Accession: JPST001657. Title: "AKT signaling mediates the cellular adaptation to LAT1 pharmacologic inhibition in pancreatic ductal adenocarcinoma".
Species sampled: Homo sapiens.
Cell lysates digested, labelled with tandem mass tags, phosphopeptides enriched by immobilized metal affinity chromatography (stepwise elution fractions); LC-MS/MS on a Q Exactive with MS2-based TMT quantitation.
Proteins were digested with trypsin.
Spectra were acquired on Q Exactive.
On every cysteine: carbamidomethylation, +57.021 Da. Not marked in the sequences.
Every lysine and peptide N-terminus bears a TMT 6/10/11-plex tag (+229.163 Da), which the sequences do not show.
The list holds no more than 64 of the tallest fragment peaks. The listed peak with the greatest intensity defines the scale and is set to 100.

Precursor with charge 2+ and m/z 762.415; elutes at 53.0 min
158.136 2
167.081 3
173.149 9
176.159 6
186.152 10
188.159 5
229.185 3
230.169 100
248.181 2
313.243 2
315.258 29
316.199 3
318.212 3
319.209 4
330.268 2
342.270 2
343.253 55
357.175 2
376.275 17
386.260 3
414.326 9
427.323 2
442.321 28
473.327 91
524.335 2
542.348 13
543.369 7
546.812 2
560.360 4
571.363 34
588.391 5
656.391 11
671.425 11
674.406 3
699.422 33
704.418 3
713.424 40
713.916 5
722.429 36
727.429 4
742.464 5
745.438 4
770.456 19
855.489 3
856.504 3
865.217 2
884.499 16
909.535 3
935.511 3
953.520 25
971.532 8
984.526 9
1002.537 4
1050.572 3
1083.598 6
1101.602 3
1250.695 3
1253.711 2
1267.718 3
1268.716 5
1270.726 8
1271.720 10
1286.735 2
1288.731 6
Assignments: y1 +K at 376.275; y2 +P at 473.327; b1 +L at 343.253; b2 +V at 442.321; b3 +E at 571.363; b4 +Q at 699.422; b5 +A at 770.456; b6 +N at 884.499; y3-H3PO4 at 542.348; y4-H3PO4 at 656.391; y5-H3PO4 at 727.429; y6-H3PO4 at 855.489; y7-H3PO4 at 984.526; y8-H3PO4 at 1083.598; b7-H3PO4 at 953.520; b8-H3PO4 at 1050.572; a1 at 315.258; a2 at 414.326; a3 at 543.369; a4 at 671.425; a5 at 742.464; a6 at 856.504; prec-H3PO4^2 at 713.424; internal VEQ at 357.175; intact tag at 230.169
Match: LVEQANS[Phospho]PK (prob. 99%)
Modifications: phosphorylation on S7; Matched intensity: 76%; Bonds covered: 8 of 8; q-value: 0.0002; From protein: Pre-mRNA-splicing factor SLU7 (SLU7, O95391); Organism: Homo sapiens; Precursor neutral mass: 1522.815 Da; Order not fixed by the main ion series: none